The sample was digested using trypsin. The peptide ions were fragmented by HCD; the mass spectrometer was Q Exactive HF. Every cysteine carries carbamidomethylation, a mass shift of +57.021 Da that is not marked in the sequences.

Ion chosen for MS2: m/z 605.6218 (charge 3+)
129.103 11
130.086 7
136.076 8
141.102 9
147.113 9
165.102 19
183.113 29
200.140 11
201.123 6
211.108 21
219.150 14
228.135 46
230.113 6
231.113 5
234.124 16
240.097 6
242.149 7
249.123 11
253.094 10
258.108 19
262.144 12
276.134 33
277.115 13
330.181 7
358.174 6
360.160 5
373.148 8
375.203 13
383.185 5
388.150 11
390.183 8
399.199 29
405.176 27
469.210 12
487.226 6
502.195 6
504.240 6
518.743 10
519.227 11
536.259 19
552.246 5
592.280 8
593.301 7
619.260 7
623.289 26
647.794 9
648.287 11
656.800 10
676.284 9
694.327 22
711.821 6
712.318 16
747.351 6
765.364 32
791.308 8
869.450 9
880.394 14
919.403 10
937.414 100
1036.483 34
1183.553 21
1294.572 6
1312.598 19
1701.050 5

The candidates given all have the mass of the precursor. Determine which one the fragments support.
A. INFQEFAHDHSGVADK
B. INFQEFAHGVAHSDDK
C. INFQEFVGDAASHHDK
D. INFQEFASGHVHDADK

C fits best.

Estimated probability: 99%
Peak identities: 937.41: y9; 228.14: b2; 1036.48: y10; 276.13: internal FQ; 765.36: y7; 399.20: y3; 405.18: internal FQE; 623.29: y5; 694.33: y6; 1183.55: y11; 211.11: b2-NH3; 258.11: internal QE; 536.26: y4; 1312.60: y12; 712.32: y13-NH3^2; 880.39: y8; 375.20: b3; 469.21: y9^2; 129.10: y1-H2O; 519.23: y4-NH3; 200.14: a2; 648.29: y12-NH3^2; 919.40: y9-H2O; 656.80: y12^2; 518.74: y10^2; 253.09: internal HD; 647.79: y12-H2O^2; 147.11: y1; 592.28: y11^2; 130.09: y1-NH3; 358.17: b3-NH3; 1294.57: y12-H2O; 747.35: y7-H2O; 230.11: internal AAS; 711.82: y13-H2O^2; 240.10: internal QE-H2O; 552.25: internal FQEF; 383.19: y7^2